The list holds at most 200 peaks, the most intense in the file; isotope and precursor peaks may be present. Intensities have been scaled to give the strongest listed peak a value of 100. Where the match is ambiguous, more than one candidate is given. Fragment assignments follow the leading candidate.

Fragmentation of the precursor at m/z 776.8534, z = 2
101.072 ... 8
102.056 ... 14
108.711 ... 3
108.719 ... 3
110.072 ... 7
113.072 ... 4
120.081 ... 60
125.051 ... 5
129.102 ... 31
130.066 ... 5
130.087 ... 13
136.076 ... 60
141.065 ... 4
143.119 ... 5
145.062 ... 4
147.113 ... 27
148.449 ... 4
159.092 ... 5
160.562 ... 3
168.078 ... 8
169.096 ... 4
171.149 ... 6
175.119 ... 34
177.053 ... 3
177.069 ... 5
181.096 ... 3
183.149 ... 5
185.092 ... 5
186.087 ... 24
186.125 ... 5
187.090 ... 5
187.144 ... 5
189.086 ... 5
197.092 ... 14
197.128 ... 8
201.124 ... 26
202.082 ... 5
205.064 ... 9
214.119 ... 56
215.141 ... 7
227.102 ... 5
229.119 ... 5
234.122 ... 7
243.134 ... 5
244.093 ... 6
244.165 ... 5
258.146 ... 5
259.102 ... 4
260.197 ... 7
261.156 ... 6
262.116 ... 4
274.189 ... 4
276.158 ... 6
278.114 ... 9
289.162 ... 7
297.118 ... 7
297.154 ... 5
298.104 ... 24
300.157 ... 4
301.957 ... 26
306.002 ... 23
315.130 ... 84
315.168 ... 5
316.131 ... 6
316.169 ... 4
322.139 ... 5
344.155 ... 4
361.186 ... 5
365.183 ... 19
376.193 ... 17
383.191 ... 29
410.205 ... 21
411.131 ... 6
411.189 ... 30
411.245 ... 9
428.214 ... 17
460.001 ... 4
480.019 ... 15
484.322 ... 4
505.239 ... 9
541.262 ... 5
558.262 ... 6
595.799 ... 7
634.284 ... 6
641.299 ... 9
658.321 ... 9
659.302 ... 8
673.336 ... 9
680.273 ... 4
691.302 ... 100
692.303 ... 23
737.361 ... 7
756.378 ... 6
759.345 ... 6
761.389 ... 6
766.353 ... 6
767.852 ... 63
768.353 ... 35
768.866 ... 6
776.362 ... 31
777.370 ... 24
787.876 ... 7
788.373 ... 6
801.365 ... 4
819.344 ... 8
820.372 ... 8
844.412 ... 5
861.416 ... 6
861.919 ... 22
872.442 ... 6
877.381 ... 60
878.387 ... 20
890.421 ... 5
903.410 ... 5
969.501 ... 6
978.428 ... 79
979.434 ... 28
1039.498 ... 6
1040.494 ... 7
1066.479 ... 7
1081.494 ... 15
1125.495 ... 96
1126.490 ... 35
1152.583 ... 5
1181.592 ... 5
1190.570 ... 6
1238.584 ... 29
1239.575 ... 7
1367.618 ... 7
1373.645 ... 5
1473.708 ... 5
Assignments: y1 = 175.119; y3 = 289.162; y4 = 376.193; y5 = 505.239; y6 = 634.284; y7 = 691.302; y8 = 877.381; y9 = 978.428; y10 = 1125.495; y11 = 1238.584; y12 = 1367.618; b2 = 186.087; b3 = 315.130; b4 = 428.214; b2-H2O = 168.078; b3-H2O = 297.118; b3-NH3 = 298.104; b4-H2O = 410.205; b4-NH3 = 411.189; b5-NH3 = 558.262; b6-H2O = 658.321; b6-NH3 = 659.302; a1 = 101.072; prec-H2O++ = 767.852; SG internal = 145.062; SGG internal = 202.082; EI-CO internal = 215.141; EI internal = 243.134; GEI internal = 300.157; immonium E = 102.056; immonium F = 120.081; immonium W = 159.092; b2 isotope = 187.090; b3 isotope = 316.131; y7 isotope = 692.303; prec-H2O++ isotope = 768.353; y8 isotope = 878.387; y9 isotope = 979.434; y10 isotope = 1126.490
Potential peptides:
#1 QGEIFTWGEESGGR (confidence 0.99)
PTMs: none
Elemental formula: C67H97N19O24
Precursor mass error: -2.0 ppm

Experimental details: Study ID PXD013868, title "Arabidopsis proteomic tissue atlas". The sample is from Arabidopsis thaliana. The sample: strain: Columbia-0; genotype: wild type. Protein digestion was performed with trypsin. Tandem mass spectra were obtained on Q Exactive HF by means of HCD fragmentation.